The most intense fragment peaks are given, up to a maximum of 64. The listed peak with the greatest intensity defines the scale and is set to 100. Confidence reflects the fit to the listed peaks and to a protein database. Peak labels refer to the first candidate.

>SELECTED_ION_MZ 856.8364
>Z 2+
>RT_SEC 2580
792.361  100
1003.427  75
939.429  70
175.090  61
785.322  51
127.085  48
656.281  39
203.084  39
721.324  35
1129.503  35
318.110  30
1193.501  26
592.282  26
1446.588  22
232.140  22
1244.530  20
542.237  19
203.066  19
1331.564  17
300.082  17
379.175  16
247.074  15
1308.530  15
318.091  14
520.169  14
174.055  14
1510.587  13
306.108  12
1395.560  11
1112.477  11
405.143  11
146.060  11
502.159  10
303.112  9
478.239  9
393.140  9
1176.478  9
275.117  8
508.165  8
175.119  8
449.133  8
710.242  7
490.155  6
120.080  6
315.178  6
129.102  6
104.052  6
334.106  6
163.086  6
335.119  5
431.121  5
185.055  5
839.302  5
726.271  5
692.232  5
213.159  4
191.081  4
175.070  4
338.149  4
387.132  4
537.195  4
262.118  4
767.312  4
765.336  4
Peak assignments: 175.119 is y1 +R; 232.140 is y2 +G; 379.175 is y3 +M[+15.9949]; 542.237 is y4 +Y; 656.281 is y5 +N; 785.322 is y6 +E; 1003.427 is y8 +FA; 1193.501 is y9 +W[+3.9949]; 1308.530 is y10 +D; 1395.560 is y11 +S; 1510.587 is y12 +D; 203.084 is b2 +AM; 318.110 is b3 +D; 405.143 is b4 +S; 520.169 is b5 +D; 710.242 is b6 +W[+3.9949]; 315.178 is y3-CH4SO; 478.239 is y4-CH4SO; 592.282 is y5-CH4SO; 721.324 is y6-CH4SO; 767.312 is y6-H2O; 792.361 is y7-CH4SO; 939.429 is y8-CH4SO; 1129.503 is y9-CH4SO; 1176.478 is y9-NH3; 1244.530 is y10-CH4SO; 1331.564 is y11-CH4SO; 1446.588 is y12-CH4SO; 387.132 is b4-H2O; 502.159 is b5-H2O; 692.232 is b6-H2O; 839.302 is b7-H2O; 175.090 is a2; 175.070 is int DS-CO; 185.055 is int DS-H2O; 203.066 is int DS; 247.074 is int MD; 300.082 is int DSD-H2O; 306.108 is int DW[+3.9949]; 318.091 is int DSD; 334.106 is int MDS; 338.149 is int W[+3.9949]F; 393.140 is int SDW[+3.9949]; 449.133 is int MDSD; 508.165 is int DSDW[+3.9949]; 104.052 is M immonium; 120.080 is F immonium
Likeliest peptide: AMDSDW[+3.9949]FAENYM[+15.9949]GR (0.90)
Mods: oxidation to kynurenine on W6 and oxidation on M12
Calculated monoisotopic mass: 1711.6607 Da
Precursor error: -1.4 ppm
Intensity explained: 86%
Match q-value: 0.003
Observed mass: 1711.658 Da
Order not shown by the fragments: A1-M2, F7-A8

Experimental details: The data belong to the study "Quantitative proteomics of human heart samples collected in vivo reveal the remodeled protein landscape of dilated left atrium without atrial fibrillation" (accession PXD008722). The sample derives from Homo sapiens. Proteins were proteolysed with trypsin. Tandem mass spectra were obtained on Q Exactive by means of HCD fragmentation.